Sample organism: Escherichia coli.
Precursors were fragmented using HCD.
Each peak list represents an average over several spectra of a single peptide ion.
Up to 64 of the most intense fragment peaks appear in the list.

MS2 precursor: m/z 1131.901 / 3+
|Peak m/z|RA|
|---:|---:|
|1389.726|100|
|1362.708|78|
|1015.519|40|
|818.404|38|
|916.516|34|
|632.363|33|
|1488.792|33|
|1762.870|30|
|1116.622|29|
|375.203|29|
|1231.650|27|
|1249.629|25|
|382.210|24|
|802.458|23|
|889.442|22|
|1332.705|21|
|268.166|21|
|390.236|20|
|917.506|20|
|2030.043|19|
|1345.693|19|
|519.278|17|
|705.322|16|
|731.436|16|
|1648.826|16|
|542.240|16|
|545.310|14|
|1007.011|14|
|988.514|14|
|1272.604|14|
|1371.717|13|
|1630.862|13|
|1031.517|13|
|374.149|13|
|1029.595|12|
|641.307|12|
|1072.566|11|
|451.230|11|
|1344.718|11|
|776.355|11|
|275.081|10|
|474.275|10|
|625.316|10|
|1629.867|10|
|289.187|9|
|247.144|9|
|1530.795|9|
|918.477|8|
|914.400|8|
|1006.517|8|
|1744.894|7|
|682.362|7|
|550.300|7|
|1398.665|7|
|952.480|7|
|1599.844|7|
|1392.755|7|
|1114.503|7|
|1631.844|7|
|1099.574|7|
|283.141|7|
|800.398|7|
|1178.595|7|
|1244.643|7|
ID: VFQVAKEN(deam)N(deam)FALPAVN(deam)C(cam)VGTDSINAVLETAAK (prob. 0.75); else VFQVAKENN(deam)FALPAVN(deam)C(cam)VGTDSIN(deam)AVLETAAK (prob. 0.20); else VFQVAKEN(deam)NFALPAVN(deam)C(cam)VGTDSIN(deam)AVLETAAK (prob. 0.05)
Localization is not certain.
Annotation, assuming the first: b2 (247.14); int. PAV (268.17); y3 (289.19); b3 (375.20); y4 (390.24); b4 (474.28); y5 (519.28); b5 (545.31); y11-NH3++ (550.30); y6 (632.36); b12++ (682.36); y7 (731.44); b7 (802.46); y9 (916.52); y9 M+1 (917.51); y20-H2O++ (1007.01); y10 (1029.60); b19++ (1031.52); y21++ (1072.57); y11 (1116.62); y12 (1231.65); y13 (1332.71); b12-H2O (1345.69); y14-H2O (1371.72); y14 (1389.73); y15 (1488.79); b15 (1630.86); b15 M+1 (1631.84); y16 (1648.83)